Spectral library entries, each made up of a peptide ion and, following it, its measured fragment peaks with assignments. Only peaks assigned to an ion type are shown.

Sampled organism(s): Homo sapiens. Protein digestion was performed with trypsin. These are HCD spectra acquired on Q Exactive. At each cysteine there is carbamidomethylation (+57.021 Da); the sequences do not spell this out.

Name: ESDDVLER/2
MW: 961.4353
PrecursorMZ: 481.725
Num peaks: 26
72.082 77 imm. V
84.045 43 imm. E-H2O
86.097 61 imm. L/I
88.040 44 imm. D
102.056 36 a1
112.087 10 imm. R-NH3
158.093 15 y1-NH3
175.119 100 y1
185.056 6 int SD-H2O
189.088 29 a2
199.072 28 b2-H2O
203.067 12 int SD
215.140 6 int LE-CO
217.082 14 b2
231.061 12 int DD
243.134 3 int LE
286.152 5 y2-H2O
287.135 11 y2-NH3
304.162 60 y2
314.099 16 b3-H2O
318.095 4 int SDD
400.219 4 y3-NH3
417.246 88 y3
429.126 23 b4-H2O
516.315 35 y4
631.342 21 y5
P(correct): 0.99

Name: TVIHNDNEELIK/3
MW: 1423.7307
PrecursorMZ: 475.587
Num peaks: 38
102.056 9 imm. E
110.072 40 imm. H
129.103 23 y1-H2O
130.087 20 y1-NH3
147.114 29 y1
173.130 100 a2
183.114 2 b2-H2O
201.124 10 b2
215.140 2 int EL-CO
223.156 7 int IH-CO
230.078 3 int ND
241.083 1 int EE-H2O
242.188 2 y2-H2O
243.136 2 int EL
244.094 2 int NE
251.152 21 int IH
252.111 5 int HN
259.095 2 int EE
260.198 12 y2
350.219 2 int VIH
365.195 2 int IHN
367.137 3 int HND
372.177 2 int EEL
373.139 2 int NEE
373.283 5 y3
473.165 2 int NDNE
481.180 1 int HNDN
484.315 2 y4-H2O
502.327 4 y4
547.764 5 y9-NH3++
556.276 13 y9++
612.821 2 y10++
631.366 2 y5
680.337 1 b6
745.410 2 y6
860.438 3 y7
957.454 3 y8-NH3
974.484 12 y8
P(correct): 0.99